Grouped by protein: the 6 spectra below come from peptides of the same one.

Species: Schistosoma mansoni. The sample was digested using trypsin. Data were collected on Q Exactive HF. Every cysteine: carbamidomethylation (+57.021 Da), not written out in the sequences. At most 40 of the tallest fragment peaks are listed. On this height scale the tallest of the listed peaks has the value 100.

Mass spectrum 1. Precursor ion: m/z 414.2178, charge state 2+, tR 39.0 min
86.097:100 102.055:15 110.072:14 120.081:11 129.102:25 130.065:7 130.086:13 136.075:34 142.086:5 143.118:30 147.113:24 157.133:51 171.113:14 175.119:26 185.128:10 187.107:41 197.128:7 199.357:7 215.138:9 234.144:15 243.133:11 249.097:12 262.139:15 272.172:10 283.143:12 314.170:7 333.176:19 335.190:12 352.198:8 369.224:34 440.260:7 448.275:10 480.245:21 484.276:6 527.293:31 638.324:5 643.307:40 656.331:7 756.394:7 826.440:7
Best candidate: ALYFADK
Probability correct: 99%
Identified fragments: 86.097 -> L/I immonium, 120.081 -> F immonium, 129.102 -> y1-H2O+, 130.086 -> y1-NH3+, 136.075 -> Y immonium, 147.113 -> y1+, 157.133 -> a2+, 185.128 -> b2+, 262.139 -> y2+, 333.176 -> y3+, 480.245 -> y4+, 643.307 -> y5+, 756.394 -> y6+
Likely also present: AVIEAVESAPPR, charge 3, m/z 413.56; its peaks: 171.113 -> b2+, 175.119 -> y1+, 272.172 -> y2+, 369.224 -> y3+, 440.260 -> y4+, 484.276 -> b5+, 527.293 -> y5+, 656.331 -> y6+, 826.440 -> y8+

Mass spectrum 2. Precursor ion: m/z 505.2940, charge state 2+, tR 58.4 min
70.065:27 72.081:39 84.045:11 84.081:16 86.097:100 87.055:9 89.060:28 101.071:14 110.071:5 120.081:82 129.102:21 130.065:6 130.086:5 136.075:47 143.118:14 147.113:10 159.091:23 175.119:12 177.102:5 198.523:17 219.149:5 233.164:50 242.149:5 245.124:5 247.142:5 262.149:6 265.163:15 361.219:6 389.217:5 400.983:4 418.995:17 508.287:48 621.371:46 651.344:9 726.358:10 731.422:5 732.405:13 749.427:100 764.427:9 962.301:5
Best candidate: FIQIFVSR
Probability correct: 99%
Identified fragments: 72.081 -> V immonium, 84.045 -> Q-NH3 immonium, 86.097 -> L/I immonium, 101.071 -> Q immonium, 120.081 -> F immonium, 175.119 -> y1+, 219.149 -> int. FV-CO, 233.164 -> a2+, 242.149 -> int. IQ, 245.124 -> y2-NH3+, 247.142 -> int. FV, 262.149 -> y2+, 361.219 -> y3+, 389.217 -> b3+, 508.287 -> y4+, 621.371 -> y5+, 732.405 -> y6-NH3+, 749.427 -> y6+

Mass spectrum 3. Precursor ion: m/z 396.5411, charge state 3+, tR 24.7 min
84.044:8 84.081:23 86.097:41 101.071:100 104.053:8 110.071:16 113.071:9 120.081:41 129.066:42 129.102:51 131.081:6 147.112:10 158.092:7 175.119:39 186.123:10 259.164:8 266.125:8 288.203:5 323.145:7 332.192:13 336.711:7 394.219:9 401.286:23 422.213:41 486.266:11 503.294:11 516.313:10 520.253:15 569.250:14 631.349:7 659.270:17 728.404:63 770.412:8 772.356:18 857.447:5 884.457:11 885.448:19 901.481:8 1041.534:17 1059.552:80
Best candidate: GAGTNDRDLIR
Probability correct: 99%
Identified fragments: 86.097 -> L/I immonium, 101.071 -> a2+, 129.066 -> b2+, 158.092 -> a3+, 175.119 -> y1+, 288.203 -> y2+, 336.711 -> y5++, 401.286 -> y3+, 516.313 -> y4+, 770.412 -> y6-NH3+, 884.457 -> y7-NH3+, 901.481 -> y7+, 1041.534 -> y9-H2O+, 1059.552 -> y9+

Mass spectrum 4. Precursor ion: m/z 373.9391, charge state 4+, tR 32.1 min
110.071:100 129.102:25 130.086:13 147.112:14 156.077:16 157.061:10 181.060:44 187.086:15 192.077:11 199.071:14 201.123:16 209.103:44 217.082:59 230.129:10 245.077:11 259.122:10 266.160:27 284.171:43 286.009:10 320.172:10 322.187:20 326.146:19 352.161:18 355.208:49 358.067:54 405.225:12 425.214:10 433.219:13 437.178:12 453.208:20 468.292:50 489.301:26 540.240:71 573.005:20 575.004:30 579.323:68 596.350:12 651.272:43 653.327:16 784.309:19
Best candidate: DESTHVDLQLAHK
Probability correct: 99%
Identified fragments: 110.071 -> H immonium, 129.102 -> y1-H2O+, 130.086 -> y1-NH3+, 147.112 -> y1+, 209.103 -> int. AH, 217.082 -> a2+, 245.077 -> b2+, 266.160 -> y2-H2O+, 284.171 -> y2+, 322.187 -> int. LAH, 326.146 -> int. STH, 352.161 -> int. HVD, 355.208 -> y3+, 425.214 -> int. STHV, 453.208 -> int. THVD, 468.292 -> y4+, 579.323 -> y5-NH3+, 596.350 -> y5+, 651.272 -> b6-H2O+, 784.309 -> b7+

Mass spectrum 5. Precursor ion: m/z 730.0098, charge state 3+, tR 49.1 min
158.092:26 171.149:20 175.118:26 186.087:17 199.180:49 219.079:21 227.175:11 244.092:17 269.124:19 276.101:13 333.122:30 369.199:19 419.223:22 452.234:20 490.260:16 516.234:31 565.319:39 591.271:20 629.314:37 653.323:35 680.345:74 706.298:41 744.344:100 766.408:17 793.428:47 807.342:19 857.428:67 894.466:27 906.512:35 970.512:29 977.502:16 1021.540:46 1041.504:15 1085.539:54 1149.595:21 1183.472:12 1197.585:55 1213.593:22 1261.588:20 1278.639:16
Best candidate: NAM(ox)AGLGTNEQDLIDIM(ox)GHR
Probability correct: 99%
Identified fragments: 158.092 -> a2+, 175.118 -> y1+, 186.087 -> b2+, 269.124 -> b3-CH4SO+, 276.101 -> int. M(ox)AG, 333.122 -> b3+, 369.199 -> y3+, 452.234 -> y4-CH4SO+, 516.234 -> y4+, 565.319 -> y5-CH4SO+, 629.314 -> y5+, 680.345 -> y6-CH4SO+, 744.344 -> y6+, 793.428 -> y7-CH4SO+, 857.428 -> y7+, 906.512 -> y8-CH4SO+, 970.512 -> y8+, 1021.540 -> y9-CH4SO+, 1085.539 -> y9+, 1149.595 -> y10-CH4SO+, 1213.593 -> y10+, 1278.639 -> y11-CH4SO+

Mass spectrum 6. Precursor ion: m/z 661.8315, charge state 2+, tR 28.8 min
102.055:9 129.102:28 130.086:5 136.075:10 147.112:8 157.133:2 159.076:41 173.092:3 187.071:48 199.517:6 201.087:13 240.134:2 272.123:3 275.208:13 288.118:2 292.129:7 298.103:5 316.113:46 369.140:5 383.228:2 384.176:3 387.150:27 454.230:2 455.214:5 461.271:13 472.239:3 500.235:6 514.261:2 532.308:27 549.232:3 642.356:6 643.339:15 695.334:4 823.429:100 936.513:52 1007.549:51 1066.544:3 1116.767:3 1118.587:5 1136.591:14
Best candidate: DAEALYQAGEKK
Probability correct: 99%
Identified fragments: 102.055 -> E immonium, 129.102 -> y1-H2O+, 130.086 -> y1-NH3+, 136.075 -> Y immonium, 147.112 -> y1+, 159.076 -> a2+, 173.092 -> int. AE-CO, 187.071 -> b2+, 201.087 -> int. AE, 272.123 -> int. AEA, 275.208 -> y2+, 288.118 -> a3+, 292.129 -> int. YQ, 298.103 -> b3-H2O+, 316.113 -> b3+, 369.140 -> b4-H2O+, 387.150 -> b4+, 461.271 -> y4+, 472.239 -> a5+, 500.235 -> b5+, 532.308 -> y5+, 642.356 -> y6-H2O+, 643.339 -> y6-NH3+, 823.429 -> y7+, 936.513 -> y8+, 1007.549 -> y9+, 1118.587 -> y10-H2O+, 1136.591 -> y10+

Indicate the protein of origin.
Annexin (G4VI62).

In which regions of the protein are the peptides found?
NAMAGLGTNEQDLIDIMGHR (37-56), DESTHVDLQLAHK (173-185), DAEALYQAGEKK (186-197), FIQIFVSR (205-212), ALYFADK (259-265), GAGTNDRDLIR (272-282).

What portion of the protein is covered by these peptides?
The peptides include 71 of the 331 residues of the protein (21%).